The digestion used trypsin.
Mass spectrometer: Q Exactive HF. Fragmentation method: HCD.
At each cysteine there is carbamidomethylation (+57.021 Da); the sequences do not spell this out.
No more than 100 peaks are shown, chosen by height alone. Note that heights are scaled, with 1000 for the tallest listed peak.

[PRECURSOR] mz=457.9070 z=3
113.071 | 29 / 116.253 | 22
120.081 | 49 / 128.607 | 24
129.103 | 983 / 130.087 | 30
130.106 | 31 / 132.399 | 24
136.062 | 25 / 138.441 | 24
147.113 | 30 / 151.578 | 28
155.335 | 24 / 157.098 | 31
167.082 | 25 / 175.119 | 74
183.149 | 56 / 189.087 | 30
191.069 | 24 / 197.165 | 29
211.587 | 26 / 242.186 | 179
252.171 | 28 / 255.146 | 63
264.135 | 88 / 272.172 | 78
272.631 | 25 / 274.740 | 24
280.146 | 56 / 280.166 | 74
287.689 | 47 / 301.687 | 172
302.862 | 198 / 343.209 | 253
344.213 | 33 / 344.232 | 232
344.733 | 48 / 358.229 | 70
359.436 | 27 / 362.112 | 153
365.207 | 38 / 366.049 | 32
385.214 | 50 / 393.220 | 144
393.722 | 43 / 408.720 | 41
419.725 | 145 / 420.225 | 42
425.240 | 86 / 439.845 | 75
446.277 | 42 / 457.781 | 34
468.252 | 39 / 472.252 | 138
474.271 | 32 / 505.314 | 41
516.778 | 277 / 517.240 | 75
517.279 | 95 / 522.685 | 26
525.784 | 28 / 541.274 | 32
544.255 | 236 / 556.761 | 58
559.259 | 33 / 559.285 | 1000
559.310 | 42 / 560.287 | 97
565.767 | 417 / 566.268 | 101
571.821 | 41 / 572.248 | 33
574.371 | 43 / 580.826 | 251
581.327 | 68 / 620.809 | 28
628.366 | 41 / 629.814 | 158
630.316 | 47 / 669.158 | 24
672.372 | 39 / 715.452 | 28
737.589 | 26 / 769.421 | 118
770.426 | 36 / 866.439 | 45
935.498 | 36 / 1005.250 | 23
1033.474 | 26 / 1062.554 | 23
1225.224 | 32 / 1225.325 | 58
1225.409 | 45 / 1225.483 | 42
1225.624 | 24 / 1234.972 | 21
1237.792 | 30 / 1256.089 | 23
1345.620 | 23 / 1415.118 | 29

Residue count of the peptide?
12 residues long.

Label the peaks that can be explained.
y1 175.119, y2 272.172, y3 343.209, y4 472.252, y5 559.285, y5++ 280.146, y6 672.372, y7 769.421, y7++ 385.214, y9 1033.474, y9++ 517.240, y10++ 565.767, y11++ 629.814, b2 242.186, y2-NH3 255.146, y5-H2O 541.274, y8-H3PO4++ 419.725, y9-H3PO4 935.498, y9-H3PO4++ 468.252, y10-H3PO4++ 516.778, y10-H2O++ 556.761, y11-H3PO4++ 580.826, y11-H2O++ 620.809, b5-H3PO4 505.314, b6-H3PO4++ 301.687, b7-H3PO4 715.452, b7-H3PO4++ 358.229, int(PPS(ph)) 362.112, int(PPS(ph)PI) 572.248, y3 isotope 344.213, y8-H3PO4++ isotope 420.225, y10-H3PO4++ isotope 517.279, y5 isotope 560.287, y10++ isotope 566.268, y11-H3PO4++ isotope 581.327, y11++ isotope 630.316, y7 isotope 770.426

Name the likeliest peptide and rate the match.
LKPPS(ph)PISEAPR (prob. 0.99)

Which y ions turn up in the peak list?
y1, y2, y3, y4, y5, y6, y7, y9, y10 and y11.

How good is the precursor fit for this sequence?
Using the theoretical m/z of 457.9059, one obtains an error of +2.4 ppm.